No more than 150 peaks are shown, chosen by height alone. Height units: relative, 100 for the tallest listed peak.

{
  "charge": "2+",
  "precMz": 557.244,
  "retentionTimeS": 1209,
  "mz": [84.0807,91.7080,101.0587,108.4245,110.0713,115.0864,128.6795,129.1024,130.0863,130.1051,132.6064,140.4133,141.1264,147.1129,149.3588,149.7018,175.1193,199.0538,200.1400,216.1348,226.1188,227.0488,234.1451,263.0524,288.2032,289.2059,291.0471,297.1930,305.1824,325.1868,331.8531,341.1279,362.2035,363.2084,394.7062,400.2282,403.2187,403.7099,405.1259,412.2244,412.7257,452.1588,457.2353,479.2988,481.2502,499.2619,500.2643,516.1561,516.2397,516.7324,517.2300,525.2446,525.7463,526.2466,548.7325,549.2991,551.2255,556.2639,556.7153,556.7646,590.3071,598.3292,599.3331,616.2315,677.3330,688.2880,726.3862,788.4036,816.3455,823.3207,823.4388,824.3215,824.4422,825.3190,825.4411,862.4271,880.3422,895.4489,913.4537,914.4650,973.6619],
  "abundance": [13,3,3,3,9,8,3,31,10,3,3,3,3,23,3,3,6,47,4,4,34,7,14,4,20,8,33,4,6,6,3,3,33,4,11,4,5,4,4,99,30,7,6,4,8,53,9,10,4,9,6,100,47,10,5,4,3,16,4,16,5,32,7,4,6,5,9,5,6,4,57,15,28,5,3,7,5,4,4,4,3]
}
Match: C[Pyro-carbamidomethyl]M[Oxidation]PQVHGASK, probability 90%
PTMs: cyclised carbamidomethylation on C1 and oxidation on M2
Intensity explained: 74%
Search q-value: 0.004
Precursor neutral mass: 1112.473 Da
Explained peaks: 84.0807 (imm(K-NH3)), 110.0713 (imm(H)), 129.1024 (y1-H2O+), 130.0863 (y1-NH3+), 130.1051 (y1-H2O+ iso1), 147.1129 (y1+), 216.1348 (y2-H2O+), 226.1188 (int PQ), 227.0488 (b2-CH4SO+), 234.1451 (y2+), 263.0524 (a2+), 291.0471 (b2+), 305.1824 (y3+), 325.1868 (int PQV), 362.2035 (y4+), 363.2084 (y4+ iso1), 403.2187 (y8-H2O++), 403.7099 (y8-NH3++), 412.2244 (y8++), 412.7257 (y8++ iso1), 452.1588 (b4-CH4SO+), 481.2502 (y5-H2O+), 499.2619 (y5+), 500.2643 (y5+ iso1), 516.1561 (b4+), 525.2446 (parent-CH4SO++), 525.7463 (parent-CH4SO++ iso1), 526.2466 (parent-CH4SO++ iso2), 548.7325 (parent-NH3++), 551.2255 (b5-CH4SO+), 590.3071 (int PQVHGA), 598.3292 (y6+), 599.3331 (y6+ iso1), 688.2880 (b6-CH4SO+), 726.3862 (y7+), 816.3455 (b8-CH4SO+), 823.4388 (y8+), 824.4422 (y8+ iso1), 825.4411 (y8+ iso2), 880.3422 (b8+)

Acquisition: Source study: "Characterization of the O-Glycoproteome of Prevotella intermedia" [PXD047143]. Sample species: Prevotella intermedia ATCC 25611 = DSM 20706. Conditions of this sample: strain: ATCC 25611. The sample was digested using trypsin. Source instrument: Orbitrap Fusion Lumos.